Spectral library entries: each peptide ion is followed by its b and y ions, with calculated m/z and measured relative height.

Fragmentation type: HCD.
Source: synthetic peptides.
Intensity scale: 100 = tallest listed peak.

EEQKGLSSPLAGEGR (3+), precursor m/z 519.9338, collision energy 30
175.119	5	y1
232.140	8	y2
259.092	3	b2
350.193	53	y7^2
361.183	4	y3
393.709	5	y8^2
418.204	49	y4
478.738	5	b9^2
489.242	100	y5
572.267	3	b5
586.325	3	y12^2
602.326	31	y6
685.352	4	b6
699.378	31	y7
786.410	3	y8
859.416	12	b8

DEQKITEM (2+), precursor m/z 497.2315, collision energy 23
150.058	100	y1
245.077	62	b2
279.101	23	y2
358.185	5	b6^2
373.135	16	b3
375.197	10	y6^2
380.149	20	y3
422.706	16	b7^2
439.718	5	y7^2
493.233	6	y4
501.230	11	b4
614.314	37	b5
621.328	41	y5
715.362	52	b6
749.386	80	y6
844.405	97	b7

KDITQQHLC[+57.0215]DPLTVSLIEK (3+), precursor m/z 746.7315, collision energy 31
147.113	40	y1
244.129	24	b2
276.155	53	y2
357.213	21	b3
389.239	37	y3
426.222	64	b7^2
458.261	12	b4
482.764	18	b8^2
500.308	17	y9^2
502.324	16	y4
562.779	18	b9^2
586.320	2	b5
589.356	47	y5
620.293	96	b10^2
668.819	15	b11^2
688.424	26	y6
714.378	29	b6
725.361	34	b12^2
762.908	11	y13^2
775.885	25	b13^2
789.472	58	y7
825.419	10	b14^2
851.437	50	b7
868.935	24	b15^2
902.556	16	y8
925.477	9	b16^2
941.491	29	y16^2
964.521	15	b8
998.033	19	y17^2
999.608	100	y9
1055.546	29	y18^2
1114.635	27	y10
1239.579	21	b10
1274.666	30	y11
1387.750	14	y12

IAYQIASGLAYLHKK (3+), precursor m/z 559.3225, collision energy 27
147.113	4	y1
185.128	29	b2
275.208	3	y2
344.711	1	y5^2
348.192	4	b3
380.229	1	y6^2
412.267	5	y3
465.282	1	y8^2
476.250	10	b4
508.798	8	y9^2
525.351	5	y4
544.317	26	y10^2
589.334	1	b5
600.859	45	y11^2
660.372	4	b6
664.888	30	y12^2
688.414	8	y5
746.420	100	y13^2
759.451	11	y6
781.938	64	y14^2
804.425	3	b8
929.557	8	y8
1016.589	15	y9
1087.626	15	y10
1200.710	9	y11